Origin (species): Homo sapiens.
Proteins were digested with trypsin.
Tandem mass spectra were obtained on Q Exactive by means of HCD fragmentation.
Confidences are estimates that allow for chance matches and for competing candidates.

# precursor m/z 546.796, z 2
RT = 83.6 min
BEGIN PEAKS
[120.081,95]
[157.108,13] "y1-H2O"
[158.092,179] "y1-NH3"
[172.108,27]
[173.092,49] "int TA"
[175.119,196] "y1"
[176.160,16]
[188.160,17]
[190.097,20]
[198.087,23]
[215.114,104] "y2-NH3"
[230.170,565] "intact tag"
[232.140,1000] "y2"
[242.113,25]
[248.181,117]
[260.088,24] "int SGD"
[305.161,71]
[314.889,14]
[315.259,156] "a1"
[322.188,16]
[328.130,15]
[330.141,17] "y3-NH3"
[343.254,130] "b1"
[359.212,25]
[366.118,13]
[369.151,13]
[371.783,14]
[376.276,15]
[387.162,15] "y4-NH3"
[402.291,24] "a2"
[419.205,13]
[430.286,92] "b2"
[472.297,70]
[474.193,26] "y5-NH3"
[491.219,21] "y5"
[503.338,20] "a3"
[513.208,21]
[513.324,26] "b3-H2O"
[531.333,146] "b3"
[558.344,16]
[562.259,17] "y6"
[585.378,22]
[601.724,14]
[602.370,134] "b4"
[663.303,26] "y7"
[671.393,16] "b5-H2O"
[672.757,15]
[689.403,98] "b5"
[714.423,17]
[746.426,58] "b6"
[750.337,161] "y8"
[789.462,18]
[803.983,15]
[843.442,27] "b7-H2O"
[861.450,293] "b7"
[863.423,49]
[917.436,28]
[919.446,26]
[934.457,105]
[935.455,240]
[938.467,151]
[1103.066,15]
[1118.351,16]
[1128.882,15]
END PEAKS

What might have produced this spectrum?
(tmt)-ISTASGDGR
Estimated confidence: very high

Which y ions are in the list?
y1, y2, y5, y6, y7 and y8.

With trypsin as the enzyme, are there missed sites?
It has none.

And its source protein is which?
Guanine nucleotide-binding protein G(s) subunit alpha isoforms short (GNAS, P63092), residues 348 to 356.